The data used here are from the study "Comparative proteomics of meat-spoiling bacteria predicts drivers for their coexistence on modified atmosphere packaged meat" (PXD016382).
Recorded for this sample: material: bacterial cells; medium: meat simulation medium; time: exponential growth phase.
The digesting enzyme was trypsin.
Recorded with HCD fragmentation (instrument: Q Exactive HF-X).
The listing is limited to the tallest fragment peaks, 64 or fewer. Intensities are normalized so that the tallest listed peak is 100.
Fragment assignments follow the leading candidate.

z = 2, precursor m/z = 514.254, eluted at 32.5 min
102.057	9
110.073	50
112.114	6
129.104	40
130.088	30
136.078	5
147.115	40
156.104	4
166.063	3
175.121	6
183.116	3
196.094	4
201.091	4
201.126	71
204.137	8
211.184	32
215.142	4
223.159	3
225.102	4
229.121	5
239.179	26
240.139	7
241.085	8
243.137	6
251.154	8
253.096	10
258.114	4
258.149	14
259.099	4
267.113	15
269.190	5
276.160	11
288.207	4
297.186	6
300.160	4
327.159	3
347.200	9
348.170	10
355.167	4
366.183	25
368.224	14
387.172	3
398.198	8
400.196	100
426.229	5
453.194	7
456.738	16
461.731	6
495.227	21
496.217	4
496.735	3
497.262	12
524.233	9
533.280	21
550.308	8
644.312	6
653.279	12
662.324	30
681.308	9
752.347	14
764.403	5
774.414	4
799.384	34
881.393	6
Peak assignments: y(1) +K (147.115); y(2) +E (276.160); y(3) +A (347.200); y(4) +W (533.280); y(5) +E (662.324); y(6) +H (799.384); y(6) 2+ (400.196); y(7) 2+ +I (456.738); b(2) +DI (229.121); b(3) +H (366.183); b(4) +E (495.227); b(5) +W (681.308); b(6) +A (752.347); b(7) +E (881.393); y(1)-H2O (129.104); y(1)-NH3 (130.088); y(2)-H2O (258.149); y(5)-H2O (644.312); b(3)-H2O (348.170); a(2) (201.126); internal-AE (201.091); internal-IH-CO (223.159); internal-IH (251.154); internal-HE (267.113); internal-EWA (387.172); internal-HEW (453.194); internal-HEWA (524.233); imm E (102.057); imm H (110.073)
Best match: DIHEWAEK
Est. probability: 99%
Alternatives: nothing close
Modifications: none
Chemical formula: C46H66N12O15
Calculated mass: 1026.4771 Da
Intensity explained: 71%
Organism: Brochothrix thermosphacta
Order taken from the database: none